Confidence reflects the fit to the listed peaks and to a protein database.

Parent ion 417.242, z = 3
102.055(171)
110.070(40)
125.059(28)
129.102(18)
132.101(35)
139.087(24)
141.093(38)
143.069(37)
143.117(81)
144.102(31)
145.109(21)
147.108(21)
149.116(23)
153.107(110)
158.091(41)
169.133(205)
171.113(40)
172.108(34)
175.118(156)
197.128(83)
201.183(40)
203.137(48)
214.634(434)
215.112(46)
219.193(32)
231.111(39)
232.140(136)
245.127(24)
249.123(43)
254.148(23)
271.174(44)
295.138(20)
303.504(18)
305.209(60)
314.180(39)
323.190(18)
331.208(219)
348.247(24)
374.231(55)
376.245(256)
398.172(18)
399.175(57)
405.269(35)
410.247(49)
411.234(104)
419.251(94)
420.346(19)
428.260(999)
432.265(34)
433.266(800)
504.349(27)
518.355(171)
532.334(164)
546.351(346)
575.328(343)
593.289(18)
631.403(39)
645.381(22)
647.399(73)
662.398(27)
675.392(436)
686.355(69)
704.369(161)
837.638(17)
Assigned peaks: 175.118 y1; 433.266 b1; 546.351 b2; 647.399 b3; 158.091 y1-NH3; 405.269 a1; 518.355 a2; 411.234 parent-H2O^3; 102.055 imm. E; 305.209 intact tag
Shortlist:
* [+304.2054]-QLTGLEER (fairly confident)
Theoretical neutral mass: 1248.6981 Da | Intensity explained: 28% | Bond coverage: 4 of 7

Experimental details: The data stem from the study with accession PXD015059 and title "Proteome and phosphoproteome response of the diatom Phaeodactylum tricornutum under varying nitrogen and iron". Material from Phaeodactylum tricornutum was analysed. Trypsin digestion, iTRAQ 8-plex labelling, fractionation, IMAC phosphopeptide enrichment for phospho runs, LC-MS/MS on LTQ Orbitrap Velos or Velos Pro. Instrument | LTQ Orbitrap Velos.